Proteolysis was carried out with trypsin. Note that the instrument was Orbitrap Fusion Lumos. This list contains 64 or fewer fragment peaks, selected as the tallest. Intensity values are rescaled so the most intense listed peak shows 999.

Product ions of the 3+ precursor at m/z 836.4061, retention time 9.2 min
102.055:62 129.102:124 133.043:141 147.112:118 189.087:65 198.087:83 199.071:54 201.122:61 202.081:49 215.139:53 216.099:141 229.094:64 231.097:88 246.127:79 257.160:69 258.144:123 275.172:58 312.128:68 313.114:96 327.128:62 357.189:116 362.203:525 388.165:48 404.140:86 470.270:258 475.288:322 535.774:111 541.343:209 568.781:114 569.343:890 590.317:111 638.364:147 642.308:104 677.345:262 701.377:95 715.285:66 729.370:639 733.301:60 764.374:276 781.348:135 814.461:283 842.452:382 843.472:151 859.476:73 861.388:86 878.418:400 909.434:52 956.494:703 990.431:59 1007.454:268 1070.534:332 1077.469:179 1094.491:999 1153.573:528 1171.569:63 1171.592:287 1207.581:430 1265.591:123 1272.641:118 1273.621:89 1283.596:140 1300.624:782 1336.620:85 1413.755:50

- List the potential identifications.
  RAELVC(+57.02)LNNTEISENSSDLSQK
ID confidence: confident

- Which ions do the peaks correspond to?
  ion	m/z
y10	1094.49
b5	569.34
b11	1300.62
b8	956.49
b6	729.37
b10-H2O	1153.57
y3	362.20
y11	1207.58
y8	878.42
b7	842.45
b9	1070.53
y4	475.29
b10	1171.59
a7	814.46
y7	764.37
y9	1007.45
y6	677.35
b4	470.27
a5	541.34
y10-NH3	1077.47
immonium C(cam)	133.04
internal-NT	216.10
b11-NH3	1283.60
y1-H2O	129.10
y2-NH3	258.14
y1	147.11
a11	1272.64
b3	357.19
b9++	535.77
y5	590.32
b11-NH3++	642.31
a6	701.38
internal-TE	231.10
internal-NSSD	404.14
y8-NH3	861.39
y12	1336.62
internal-NT-H2O	198.09
y2-H2O	257.16
internal-NN	229.09
immonium E	102.06
internal-IS	201.12
y9-NH3	990.43
y2	275.17
internal-NS	202.08
internal-C(+57.02)LN	388.17

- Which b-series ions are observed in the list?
  b3, b4, b5, b6, b7, b8, b9, b10 and b11.

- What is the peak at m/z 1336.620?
  m/z 1336.620 corresponds to y12, i.e. the last 12 residues (EISENSSDLSQK), charge 1+.

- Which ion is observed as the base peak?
  The m/z 1094.491 peak is y10, meaning the last 10 residues (SENSSDLSQK), charge 1+.